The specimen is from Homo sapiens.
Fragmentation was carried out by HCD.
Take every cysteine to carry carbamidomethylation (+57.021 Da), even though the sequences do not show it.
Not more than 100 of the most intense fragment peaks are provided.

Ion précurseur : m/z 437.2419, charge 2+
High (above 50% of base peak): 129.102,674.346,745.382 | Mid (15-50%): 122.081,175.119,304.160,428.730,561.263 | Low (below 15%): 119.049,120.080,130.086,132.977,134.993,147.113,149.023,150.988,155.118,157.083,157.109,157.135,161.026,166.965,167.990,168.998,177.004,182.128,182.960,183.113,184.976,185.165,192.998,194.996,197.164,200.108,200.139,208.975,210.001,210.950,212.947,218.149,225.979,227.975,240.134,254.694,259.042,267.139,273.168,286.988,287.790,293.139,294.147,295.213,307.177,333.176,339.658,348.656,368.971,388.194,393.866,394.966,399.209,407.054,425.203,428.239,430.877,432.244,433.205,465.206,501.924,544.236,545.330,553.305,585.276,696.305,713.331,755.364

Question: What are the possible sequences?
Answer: KAIQEQ[Deamidated]R
Assignment confidence: 99%

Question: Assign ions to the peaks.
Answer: y_1-H2O (157.109), y_1 (175.119), b_2-H2O (182.128), b_2-NH3 (183.113), b_2 (200.139), b_3-H2O (295.213), y_2 (304.160), prec-H2O^2 (428.239), prec-NH3^2 (428.730), y_3 (433.205), y_4-NH3 (544.236), y_4 (561.263), y_5 (674.346), y_6 (745.382)

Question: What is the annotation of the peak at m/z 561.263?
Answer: m/z 561.263 is identified as y_4, representing the last 4 residues (QEQR), charge 1+.

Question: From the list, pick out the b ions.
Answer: b2.

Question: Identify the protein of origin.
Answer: Coiled-coil domain-containing protein 91 (CCDC91, Q7Z6B0), residues 357 to 363.